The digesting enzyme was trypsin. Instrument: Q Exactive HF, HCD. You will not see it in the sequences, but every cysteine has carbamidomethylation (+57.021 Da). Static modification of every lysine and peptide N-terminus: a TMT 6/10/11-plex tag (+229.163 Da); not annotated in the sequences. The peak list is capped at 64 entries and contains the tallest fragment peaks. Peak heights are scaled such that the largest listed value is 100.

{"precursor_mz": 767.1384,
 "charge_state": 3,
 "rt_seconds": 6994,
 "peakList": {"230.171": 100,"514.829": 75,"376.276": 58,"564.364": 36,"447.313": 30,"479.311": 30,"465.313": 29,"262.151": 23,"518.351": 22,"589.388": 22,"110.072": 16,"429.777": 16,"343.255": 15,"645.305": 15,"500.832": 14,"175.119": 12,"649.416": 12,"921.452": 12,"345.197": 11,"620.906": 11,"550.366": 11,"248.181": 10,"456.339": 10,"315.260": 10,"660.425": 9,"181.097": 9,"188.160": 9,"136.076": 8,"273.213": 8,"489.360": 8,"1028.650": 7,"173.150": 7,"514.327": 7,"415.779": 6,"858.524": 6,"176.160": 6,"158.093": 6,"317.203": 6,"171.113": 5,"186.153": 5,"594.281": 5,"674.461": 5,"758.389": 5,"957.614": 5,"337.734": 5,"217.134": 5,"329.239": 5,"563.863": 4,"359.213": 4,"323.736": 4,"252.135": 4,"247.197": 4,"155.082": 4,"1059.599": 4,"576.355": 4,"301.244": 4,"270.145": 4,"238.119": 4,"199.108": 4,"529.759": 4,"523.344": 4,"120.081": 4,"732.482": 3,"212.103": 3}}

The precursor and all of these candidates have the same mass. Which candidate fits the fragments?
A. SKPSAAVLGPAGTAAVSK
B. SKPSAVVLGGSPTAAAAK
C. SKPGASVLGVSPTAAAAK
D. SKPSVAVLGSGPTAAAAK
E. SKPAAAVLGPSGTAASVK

D = SKPSVAVLGSGPTAAAAK.

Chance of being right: 0.99
Matched peaks:
y1: 376.276
y2: 447.313
y3: 518.351
y4: 589.388
y5: 660.425
y7: 858.524
y10: 1059.599
b1: 317.203
b2: 674.461
b2(2+): 337.734
b4(2+): 429.777
b5: 957.614
b5(2+): 479.311
b6: 1028.650
b6(2+): 514.829
b7(2+): 564.364
b8(2+): 620.906
b9(2+): 649.416
int GP: 155.082
int VA: 171.113
int PT-18: 181.097
int PT: 199.108
int PTA-18: 252.135
int PTA: 270.145
cleaved tag: 230.171